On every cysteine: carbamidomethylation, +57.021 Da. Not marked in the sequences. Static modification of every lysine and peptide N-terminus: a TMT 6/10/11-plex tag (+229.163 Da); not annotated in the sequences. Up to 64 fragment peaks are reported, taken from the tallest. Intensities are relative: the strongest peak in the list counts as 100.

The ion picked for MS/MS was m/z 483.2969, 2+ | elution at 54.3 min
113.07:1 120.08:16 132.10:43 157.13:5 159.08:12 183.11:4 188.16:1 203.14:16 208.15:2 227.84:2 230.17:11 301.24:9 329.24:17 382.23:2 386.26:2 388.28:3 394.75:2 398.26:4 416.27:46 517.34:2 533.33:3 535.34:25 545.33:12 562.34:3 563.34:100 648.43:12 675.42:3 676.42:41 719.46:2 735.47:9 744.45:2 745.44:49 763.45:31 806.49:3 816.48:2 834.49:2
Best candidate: VSFLSAL (0.99)
Modified residues: only the fixed ones
Calculated monoisotopic mass: 964.5796 Da
Precursor mass error: -0.4 ppm
Matched intensity: 91%
Backbone bonds with an ion: 6 of 6
Protein: Apolipoprotein A-I (APOA1, P02647)
Protein positions: 251-257
Neutral mass: 964.579 Da
Residues the ladder does not order: none
Peak assignments: 120.08 -> immonium F, 132.10 -> y1, 159.08 -> internal-SA, 203.14 -> y2, 230.17 -> cleaved tag, 301.24 -> a1, 329.24 -> b1, 388.28 -> a2, 398.26 -> b2-18, 416.27 -> b2, 535.34 -> a3, 545.33 -> b3-18, 563.34 -> b3, 648.43 -> a4, 676.42 -> b4, 745.44 -> b5-18, 763.45 -> b5, 806.49 -> a6, 816.48 -> b6-18, 834.49 -> b6

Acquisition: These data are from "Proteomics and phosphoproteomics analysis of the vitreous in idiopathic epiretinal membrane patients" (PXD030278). Source species: Homo sapiens. Sample conditions: material: vitreous humor. Protease for the digest: trypsin. Measured on Orbitrap Exploris 480 (HCD).